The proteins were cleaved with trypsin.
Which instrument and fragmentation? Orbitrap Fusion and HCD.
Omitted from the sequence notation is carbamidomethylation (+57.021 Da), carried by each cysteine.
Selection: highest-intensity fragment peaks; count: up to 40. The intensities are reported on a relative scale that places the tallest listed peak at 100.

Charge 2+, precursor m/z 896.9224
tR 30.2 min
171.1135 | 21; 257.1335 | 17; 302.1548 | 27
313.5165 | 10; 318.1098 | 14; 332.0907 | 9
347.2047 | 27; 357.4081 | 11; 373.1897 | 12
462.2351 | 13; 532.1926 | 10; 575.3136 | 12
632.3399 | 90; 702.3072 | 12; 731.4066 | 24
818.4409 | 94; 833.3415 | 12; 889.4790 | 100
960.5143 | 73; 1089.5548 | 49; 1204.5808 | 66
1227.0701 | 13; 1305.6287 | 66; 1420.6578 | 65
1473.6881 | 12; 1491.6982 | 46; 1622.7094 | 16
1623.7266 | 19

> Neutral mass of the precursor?
With 1.00728 as the proton mass, (m/z − 1.00728) × 2 = 1791.830 Da.

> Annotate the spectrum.
347.20 -> y3, 462.24 -> y4, 575.31 -> y5, 632.34 -> y6, 731.41 -> y7, 818.44 -> y8, 889.48 -> y9, 960.51 -> y10, 1089.55 -> y11, 1204.58 -> y12, 1305.63 -> y13, 1420.66 -> y14, 1491.70 -> y15, 171.11 -> b2, 302.15 -> b3, 373.19 -> b4, 833.34 -> b8, 1473.69 -> y15-H2O

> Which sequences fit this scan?
AVMADTDEAASVGIDATR 99%

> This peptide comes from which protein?
High-affinity branched-chain amino acid transport system permease protein LivH (livH5, A0A0D8FQ05), residues 172 to 189.

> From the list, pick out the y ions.
y3, y4, y5, y6, y7, y8, y9, y10, y11, y12, y13, y14 and y15.